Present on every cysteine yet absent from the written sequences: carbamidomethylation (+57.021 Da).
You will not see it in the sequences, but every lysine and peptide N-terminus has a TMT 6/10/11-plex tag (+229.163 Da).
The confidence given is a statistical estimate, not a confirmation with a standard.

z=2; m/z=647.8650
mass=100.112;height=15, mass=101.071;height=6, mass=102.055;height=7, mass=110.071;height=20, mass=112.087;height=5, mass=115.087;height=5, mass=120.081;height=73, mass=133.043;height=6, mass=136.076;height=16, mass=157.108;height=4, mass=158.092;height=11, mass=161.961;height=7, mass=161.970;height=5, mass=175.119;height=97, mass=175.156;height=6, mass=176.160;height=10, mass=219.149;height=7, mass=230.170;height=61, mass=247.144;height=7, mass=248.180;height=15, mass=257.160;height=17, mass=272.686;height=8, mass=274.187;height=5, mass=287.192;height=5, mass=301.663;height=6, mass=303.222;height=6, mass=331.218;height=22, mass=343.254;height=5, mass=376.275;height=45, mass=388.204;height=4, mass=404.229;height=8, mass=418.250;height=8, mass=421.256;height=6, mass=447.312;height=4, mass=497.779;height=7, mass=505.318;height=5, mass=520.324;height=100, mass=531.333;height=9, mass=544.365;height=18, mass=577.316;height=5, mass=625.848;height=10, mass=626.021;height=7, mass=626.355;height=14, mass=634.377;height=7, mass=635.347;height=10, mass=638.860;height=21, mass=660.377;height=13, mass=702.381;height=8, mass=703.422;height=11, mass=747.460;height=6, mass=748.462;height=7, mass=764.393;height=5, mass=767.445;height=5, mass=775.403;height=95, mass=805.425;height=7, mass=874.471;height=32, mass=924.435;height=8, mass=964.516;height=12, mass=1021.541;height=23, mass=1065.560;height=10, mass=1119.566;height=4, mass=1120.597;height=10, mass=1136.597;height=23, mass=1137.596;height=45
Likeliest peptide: TSLEDVFVR - high, 99%
Mods: only the fixed ones
Theoretical neutral mass: 1293.7132 Da
Precursor mass error: +1.8 ppm
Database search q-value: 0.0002
Neutral mass: 1293.715 Da
Order not shown by the fragments: none
Annotation:
175.119 y1
274.187 y2
421.256 y3
520.324 y4
635.347 y5
764.393 y6
964.516 y8
331.218 b1
418.250 b2
531.333 b3
660.377 b4
775.403 b5
874.471 b6
1021.541 b7
157.108 y1-H2O
158.092 y1-NH3
257.160 y2-NH3
404.229 y3-NH3
303.222 a1
638.860 prec-H2O++
219.149 int. VF-CO
247.144 int. VF
102.055 Imm-E
112.087 Imm-R-NH3
120.081 Imm-F
230.170 intact tag

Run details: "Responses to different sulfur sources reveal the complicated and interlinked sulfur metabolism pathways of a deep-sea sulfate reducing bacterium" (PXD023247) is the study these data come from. Sample origin: Oceanidesulfovibrio marinus. Recorded for this sample: run type: fraction series; strain: CS1; material: cells. The protease used was trypsin. Fragmentation by HCD; spectra measured on Q Exactive Plus.